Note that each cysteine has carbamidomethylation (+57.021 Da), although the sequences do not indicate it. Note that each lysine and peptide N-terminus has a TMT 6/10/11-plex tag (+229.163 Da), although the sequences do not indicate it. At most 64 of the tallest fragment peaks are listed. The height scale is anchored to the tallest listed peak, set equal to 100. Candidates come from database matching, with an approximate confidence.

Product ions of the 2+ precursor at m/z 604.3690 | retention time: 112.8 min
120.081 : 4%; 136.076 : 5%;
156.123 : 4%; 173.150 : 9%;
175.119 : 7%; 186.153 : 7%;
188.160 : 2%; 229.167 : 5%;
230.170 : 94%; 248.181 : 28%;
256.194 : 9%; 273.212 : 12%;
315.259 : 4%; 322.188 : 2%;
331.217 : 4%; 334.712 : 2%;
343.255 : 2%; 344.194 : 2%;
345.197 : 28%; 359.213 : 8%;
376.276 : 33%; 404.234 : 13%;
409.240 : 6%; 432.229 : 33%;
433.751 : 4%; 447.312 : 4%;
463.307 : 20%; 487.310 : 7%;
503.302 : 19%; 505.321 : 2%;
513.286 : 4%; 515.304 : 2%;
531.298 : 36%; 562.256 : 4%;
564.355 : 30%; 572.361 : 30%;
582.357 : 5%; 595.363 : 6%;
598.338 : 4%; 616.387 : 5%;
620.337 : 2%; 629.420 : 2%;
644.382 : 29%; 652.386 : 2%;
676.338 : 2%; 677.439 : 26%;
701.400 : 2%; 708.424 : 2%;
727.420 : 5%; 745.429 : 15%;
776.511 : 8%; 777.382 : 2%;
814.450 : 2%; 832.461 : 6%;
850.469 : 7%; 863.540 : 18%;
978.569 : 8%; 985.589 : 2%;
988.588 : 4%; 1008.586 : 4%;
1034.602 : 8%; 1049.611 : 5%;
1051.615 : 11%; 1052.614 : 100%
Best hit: DSVLTSK (99%)
Modified residues: only the fixed ones | Chemical formula: C47[13C]8H96N10[15N]2O17 | Precursor mass error: +0.7 ppm | Protein: DnaJ homolog subfamily C member 8 (DNAJC8, O75937) | Protein positions: 34-40 | Taxon: Homo sapiens | Order not shown by the fragments: none
Interpreted peaks: 376.276 y1, 463.307 y2, 564.355 y3, 677.439 y4, 776.511 y5, 863.540 y6, 345.197 b1, 432.229 b2, 531.298 b3, 644.382 b4, 745.429 b5, 832.461 b6, 513.286 b3-H2O, 727.420 b5-H2O, 814.450 b6-H2O, 404.234 a2, 503.302 a3, 616.387 a4, 595.363 p-H2O++, 230.170 cleaved tag

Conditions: organism=Homo sapiens. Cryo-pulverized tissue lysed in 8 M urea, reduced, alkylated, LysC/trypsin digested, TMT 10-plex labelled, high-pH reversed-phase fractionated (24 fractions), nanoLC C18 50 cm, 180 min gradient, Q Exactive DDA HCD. Recorded for this sample: material: lung tissue; clinical group: never-smoker lung adenocarcinoma without EGFR or ALK alteration; extract: tryptic peptides, high-pH reversed-phase fraction, global proteome; fraction: 20. Proteins were subjected to digestion with trypsin. Data were collected with HCD fragmentation on Q Exactive.